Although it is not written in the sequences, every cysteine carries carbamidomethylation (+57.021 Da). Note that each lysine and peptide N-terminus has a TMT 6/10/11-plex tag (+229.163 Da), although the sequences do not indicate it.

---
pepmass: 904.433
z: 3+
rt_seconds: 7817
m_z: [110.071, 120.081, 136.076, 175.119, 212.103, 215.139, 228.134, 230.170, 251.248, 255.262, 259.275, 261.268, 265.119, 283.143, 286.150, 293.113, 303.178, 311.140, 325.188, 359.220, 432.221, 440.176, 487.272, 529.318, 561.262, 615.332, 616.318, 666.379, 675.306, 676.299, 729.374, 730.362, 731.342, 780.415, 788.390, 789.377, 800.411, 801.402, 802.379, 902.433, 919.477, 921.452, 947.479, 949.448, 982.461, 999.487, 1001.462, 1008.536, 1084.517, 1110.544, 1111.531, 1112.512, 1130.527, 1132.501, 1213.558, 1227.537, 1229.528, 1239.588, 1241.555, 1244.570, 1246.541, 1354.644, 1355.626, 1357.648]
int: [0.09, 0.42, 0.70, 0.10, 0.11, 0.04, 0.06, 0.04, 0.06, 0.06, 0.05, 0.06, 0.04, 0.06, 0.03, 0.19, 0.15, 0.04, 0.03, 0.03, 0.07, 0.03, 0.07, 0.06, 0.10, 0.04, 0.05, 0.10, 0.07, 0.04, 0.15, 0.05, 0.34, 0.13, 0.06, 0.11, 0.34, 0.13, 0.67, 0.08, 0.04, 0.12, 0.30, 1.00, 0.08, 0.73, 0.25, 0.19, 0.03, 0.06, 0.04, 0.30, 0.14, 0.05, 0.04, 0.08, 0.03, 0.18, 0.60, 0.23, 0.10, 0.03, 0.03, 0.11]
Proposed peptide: EQQ[+0.9840]N[+0.9840]AFYEILNMPNLNEEQR
Probability: 0.95
Mods: deamidation on Q3 and deamidation on N4
Chemical formula: C114[13C]4H180N29[15N]O41S
Calculated mass: 2710.2748 Da
Explained intensity: 71%
Bonds covered: 18 of 19
Protein: Immunoglobulin G-binding protein A (spa, P38507)
Neutral mass: 2710.277 Da
Annotated peaks: 120.081 immonium F | 136.076 immonium Y | 175.119 y1 | 212.103 internal PN | 228.134 internal LN | 230.170 intact tag | 265.119 internal YE-CO | 283.143 internal FY-CO | 286.150 y2-NH3 | 293.113 internal YE | 303.178 y2 | 311.140 internal FY | 325.188 internal PNL | 432.221 y3 | 487.272 b2 | 561.262 y4 | 616.318 b3 | 675.306 y5 | 731.342 b4 | 788.390 y6 | 802.379 b5 | 902.433 y7 | 921.452 a6 | 949.448 b6 | 982.461 y8-NH3 | 999.487 y8 | 1084.517 a7 | 1112.512 b7 | 1130.527 y9 | 1213.558 a8 | 1227.537 y10-NH3 | 1241.555 b8 | 1244.570 y10 | 1354.644 b9 | 1357.648 y11

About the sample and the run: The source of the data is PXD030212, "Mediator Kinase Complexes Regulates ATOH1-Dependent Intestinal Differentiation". The origin of the sample is Mus musculus. Conditions of this sample: material: small intestinal organoids. The digest was prepared with trypsin. Tandem mass spectra were obtained on Orbitrap Exploris 480.